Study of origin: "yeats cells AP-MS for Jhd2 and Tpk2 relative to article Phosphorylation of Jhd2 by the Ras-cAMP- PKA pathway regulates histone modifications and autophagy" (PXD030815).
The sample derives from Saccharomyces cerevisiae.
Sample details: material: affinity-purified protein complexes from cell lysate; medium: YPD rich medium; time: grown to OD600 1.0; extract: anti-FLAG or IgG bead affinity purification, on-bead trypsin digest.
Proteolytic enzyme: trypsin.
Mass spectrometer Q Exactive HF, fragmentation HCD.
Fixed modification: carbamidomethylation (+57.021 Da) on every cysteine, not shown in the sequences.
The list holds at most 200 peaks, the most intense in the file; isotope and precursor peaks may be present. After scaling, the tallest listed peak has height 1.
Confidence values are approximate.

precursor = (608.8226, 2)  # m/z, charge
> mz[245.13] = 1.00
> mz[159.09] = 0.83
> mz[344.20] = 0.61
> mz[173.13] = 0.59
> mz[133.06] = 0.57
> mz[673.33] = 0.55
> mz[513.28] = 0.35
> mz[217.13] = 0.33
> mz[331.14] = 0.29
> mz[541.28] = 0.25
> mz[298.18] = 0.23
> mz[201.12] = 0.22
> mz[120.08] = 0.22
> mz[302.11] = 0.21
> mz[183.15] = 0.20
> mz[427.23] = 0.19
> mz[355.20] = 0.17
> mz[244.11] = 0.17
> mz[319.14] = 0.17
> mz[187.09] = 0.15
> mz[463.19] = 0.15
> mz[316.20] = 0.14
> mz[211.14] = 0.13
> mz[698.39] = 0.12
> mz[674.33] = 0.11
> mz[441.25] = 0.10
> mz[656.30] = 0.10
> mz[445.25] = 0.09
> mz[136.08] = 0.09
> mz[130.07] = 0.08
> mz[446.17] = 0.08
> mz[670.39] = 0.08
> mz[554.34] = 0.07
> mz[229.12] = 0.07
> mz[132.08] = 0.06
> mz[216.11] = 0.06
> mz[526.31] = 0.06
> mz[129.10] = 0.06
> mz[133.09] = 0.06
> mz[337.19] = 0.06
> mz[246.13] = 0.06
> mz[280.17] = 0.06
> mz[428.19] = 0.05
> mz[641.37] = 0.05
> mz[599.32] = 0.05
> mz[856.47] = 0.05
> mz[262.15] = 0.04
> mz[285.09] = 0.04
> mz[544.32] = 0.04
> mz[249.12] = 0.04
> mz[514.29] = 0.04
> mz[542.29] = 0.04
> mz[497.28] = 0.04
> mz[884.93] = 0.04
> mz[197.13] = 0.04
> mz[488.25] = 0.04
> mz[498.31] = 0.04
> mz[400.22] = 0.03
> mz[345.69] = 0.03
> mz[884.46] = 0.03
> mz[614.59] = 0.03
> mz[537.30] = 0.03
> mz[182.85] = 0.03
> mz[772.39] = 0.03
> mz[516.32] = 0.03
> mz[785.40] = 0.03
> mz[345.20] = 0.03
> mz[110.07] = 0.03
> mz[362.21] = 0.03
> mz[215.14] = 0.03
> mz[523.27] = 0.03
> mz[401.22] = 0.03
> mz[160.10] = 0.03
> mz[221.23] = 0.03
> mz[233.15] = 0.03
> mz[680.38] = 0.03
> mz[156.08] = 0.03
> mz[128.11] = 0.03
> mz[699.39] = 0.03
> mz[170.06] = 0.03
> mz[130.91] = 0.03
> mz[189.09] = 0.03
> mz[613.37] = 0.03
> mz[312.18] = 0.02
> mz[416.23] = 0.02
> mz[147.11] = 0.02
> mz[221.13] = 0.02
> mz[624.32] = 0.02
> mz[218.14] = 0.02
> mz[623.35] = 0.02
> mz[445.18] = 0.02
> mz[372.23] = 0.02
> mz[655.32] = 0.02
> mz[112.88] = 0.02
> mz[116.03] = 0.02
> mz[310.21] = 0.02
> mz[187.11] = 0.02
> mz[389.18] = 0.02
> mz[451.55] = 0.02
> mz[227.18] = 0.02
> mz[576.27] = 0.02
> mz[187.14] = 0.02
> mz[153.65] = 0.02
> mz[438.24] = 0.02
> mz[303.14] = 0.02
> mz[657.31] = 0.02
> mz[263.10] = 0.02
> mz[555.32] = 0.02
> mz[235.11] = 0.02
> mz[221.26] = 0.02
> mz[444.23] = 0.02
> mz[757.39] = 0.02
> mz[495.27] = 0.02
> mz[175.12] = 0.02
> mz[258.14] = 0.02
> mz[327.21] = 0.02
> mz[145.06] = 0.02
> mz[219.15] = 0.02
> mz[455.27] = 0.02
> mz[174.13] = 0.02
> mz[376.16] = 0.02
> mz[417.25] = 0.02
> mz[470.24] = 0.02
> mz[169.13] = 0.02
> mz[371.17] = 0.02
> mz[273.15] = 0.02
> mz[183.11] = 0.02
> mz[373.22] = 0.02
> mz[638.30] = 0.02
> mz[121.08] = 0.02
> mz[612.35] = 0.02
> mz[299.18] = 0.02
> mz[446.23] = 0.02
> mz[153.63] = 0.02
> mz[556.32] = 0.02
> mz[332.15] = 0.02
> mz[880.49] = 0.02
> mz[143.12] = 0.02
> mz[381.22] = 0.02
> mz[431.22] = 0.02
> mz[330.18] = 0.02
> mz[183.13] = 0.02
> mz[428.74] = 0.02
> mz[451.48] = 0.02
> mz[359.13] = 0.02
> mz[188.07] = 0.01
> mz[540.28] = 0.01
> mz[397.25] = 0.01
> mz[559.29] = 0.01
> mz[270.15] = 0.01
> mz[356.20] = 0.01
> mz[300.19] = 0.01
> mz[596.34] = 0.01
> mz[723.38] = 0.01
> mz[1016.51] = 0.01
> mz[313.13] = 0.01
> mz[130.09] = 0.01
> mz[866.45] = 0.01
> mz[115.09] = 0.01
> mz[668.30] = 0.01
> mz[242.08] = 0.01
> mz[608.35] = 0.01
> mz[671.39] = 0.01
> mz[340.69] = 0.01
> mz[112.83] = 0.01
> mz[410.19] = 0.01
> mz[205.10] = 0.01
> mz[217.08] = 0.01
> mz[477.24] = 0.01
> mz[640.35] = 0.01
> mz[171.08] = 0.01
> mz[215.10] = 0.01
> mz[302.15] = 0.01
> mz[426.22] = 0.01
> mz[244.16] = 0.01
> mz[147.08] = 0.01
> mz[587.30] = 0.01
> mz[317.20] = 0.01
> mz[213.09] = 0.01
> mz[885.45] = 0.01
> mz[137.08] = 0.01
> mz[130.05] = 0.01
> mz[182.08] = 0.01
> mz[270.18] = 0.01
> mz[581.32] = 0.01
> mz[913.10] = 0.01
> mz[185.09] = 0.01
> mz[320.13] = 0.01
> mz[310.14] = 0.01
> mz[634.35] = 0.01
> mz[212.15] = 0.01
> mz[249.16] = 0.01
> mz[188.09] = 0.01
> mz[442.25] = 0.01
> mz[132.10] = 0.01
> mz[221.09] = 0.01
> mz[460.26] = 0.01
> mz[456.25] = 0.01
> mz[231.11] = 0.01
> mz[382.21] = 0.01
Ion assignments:
- y1-NH3, 116.03
- immonium F, 120.08
- immonium F M+1, 121.08
- y1, 133.06
- int(SG), 145.06
- immonium W, 159.09
- immonium W M+1, 160.10
- int(VP-CO), 169.13
- a2, 173.13
- a2 M+1, 174.13
- b2-H2O, 183.11
- int(PI-CO), 183.15
- int(VP), 197.13
- b2, 201.12
- int(PI), 211.14
- int(PI) M+1, 212.15
- int(GW-CO), 216.11
- int(PF-CO), 217.13
- int(PF-CO) M+1, 218.14
- int(GW), 244.11
- int(PF), 245.13
- int(PF) M+1, 246.13
- int(ISG), 258.14
- a3, 270.18
- b3-H2O, 280.17
- b3, 298.18
- b3 M+1, 299.18
- y2-NH3, 302.11
- int(VPI), 310.21
- int(SGW-H2O), 313.13
- y2, 319.14
- int(SGW), 331.14
- int(VPF), 344.20
- int(VPF) M+1, 345.20
- int(PISG), 355.20
- int(PISG) M+1, 356.20
- y3-NH3, 359.13
- y3, 376.16
- int(VPIS), 397.25
- a4, 417.25
- b4-H2O, 427.23
- int(PFVP), 441.25
- int(PFVP) M+1, 442.25
- int(ISGW), 444.23
- y4-H2O, 445.18
- b4, 445.25
- y4-NH3, 446.17
- y4, 463.19
- a5, 516.32
- b5-H2O, 526.31
- int(PISGW), 541.28
- b5, 544.32
- int(PFVPI), 554.34
- y5, 576.27
- a6, 613.37
- b6-H2O, 623.35
- b6, 641.37
- y6-H2O, 655.32
- y6-NH3, 656.30
- y6-NH3 M+1, 657.31
- y6, 673.33
- y6 M+1, 674.33
- b9-H2O, 880.49
- y9, 1016.51
Candidate: TVPFVPISGWN (prob. 0.99)
Modified residues: none
Chemical formula: C59H85N13O15
Error: +1.5 ppm
Backbone bonds with an ion: 9 of 10
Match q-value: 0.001
Source protein: Elongation factor 1-alpha (TEF1, P02994)
Organism: Saccharomyces cerevisiae
Measured neutral mass: 1215.631 Da
Peptide ends: one end was not made by the enzyme